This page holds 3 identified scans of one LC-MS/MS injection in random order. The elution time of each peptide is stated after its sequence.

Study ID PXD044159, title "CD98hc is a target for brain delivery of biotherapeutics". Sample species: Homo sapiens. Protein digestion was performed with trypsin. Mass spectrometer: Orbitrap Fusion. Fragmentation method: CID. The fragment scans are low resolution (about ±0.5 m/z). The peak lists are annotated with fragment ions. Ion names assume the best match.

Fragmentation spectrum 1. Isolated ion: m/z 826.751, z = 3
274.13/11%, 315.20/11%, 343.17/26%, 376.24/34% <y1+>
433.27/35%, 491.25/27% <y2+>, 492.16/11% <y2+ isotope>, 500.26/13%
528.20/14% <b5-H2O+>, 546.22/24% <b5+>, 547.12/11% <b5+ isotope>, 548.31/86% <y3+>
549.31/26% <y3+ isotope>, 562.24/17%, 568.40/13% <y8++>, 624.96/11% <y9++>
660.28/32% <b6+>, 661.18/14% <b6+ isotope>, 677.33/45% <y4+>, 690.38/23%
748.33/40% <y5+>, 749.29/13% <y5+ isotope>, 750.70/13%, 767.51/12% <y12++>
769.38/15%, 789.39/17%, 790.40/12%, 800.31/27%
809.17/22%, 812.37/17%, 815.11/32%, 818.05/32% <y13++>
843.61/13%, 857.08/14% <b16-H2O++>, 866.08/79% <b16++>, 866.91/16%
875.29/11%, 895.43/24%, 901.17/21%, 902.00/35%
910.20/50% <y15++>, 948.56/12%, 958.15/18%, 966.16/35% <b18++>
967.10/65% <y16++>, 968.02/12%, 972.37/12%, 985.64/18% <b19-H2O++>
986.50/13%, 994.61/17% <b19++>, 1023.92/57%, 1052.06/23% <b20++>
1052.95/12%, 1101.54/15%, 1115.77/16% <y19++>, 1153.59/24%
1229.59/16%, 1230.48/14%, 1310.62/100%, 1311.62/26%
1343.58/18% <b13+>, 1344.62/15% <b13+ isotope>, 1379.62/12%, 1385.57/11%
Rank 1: TFPTVNPSTGEVIC(+57.02)QVAEGDK(+229.16)
P(correct): 99%
RT (min): 129.8

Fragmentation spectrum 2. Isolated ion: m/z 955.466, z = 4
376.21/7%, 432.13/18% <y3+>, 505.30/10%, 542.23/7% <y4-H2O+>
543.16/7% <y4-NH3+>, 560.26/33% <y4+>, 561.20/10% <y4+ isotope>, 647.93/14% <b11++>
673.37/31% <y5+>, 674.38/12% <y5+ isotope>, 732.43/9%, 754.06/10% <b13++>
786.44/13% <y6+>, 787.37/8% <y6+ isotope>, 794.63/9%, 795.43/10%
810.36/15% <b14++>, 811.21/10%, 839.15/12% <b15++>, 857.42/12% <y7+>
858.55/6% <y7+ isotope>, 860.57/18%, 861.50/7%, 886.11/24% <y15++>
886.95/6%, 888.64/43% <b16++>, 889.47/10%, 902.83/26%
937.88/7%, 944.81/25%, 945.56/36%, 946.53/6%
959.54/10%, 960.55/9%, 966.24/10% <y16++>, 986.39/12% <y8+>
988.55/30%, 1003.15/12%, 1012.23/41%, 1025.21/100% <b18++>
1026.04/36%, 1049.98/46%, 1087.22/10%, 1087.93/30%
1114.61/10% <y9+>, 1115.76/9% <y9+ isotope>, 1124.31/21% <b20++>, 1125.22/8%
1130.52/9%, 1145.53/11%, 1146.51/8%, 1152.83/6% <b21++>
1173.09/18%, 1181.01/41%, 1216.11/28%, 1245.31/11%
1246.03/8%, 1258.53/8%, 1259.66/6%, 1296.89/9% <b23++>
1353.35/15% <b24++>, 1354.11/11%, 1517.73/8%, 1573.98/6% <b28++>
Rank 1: (+229.16)-APDAGGC(+57.02)LHADPDLGVLC(+57.02)PTGC(+57.02)QLQEALLQQER
P(correct): 99%
RT (min): 154.6

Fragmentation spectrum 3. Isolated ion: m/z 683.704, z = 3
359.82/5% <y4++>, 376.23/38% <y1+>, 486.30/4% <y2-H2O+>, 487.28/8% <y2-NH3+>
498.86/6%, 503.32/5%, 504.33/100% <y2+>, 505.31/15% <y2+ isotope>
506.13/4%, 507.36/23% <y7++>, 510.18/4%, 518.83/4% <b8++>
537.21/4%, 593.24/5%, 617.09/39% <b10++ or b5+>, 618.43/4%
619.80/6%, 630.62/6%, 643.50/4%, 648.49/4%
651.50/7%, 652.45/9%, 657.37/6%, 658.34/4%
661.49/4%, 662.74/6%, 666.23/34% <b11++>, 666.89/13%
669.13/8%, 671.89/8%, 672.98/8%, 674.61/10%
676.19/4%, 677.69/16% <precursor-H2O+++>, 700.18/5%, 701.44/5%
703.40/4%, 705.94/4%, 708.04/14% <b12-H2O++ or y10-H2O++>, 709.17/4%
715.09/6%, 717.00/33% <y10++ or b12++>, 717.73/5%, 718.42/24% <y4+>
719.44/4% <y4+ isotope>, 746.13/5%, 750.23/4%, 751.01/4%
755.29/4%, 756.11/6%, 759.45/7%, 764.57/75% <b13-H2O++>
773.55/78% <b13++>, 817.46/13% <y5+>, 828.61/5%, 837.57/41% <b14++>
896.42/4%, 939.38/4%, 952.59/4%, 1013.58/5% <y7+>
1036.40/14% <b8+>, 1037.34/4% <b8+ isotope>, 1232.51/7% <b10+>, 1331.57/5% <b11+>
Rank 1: STHYQQYQPVVTLQK(+229.16)
P(correct): 99%
RT (min): 59.7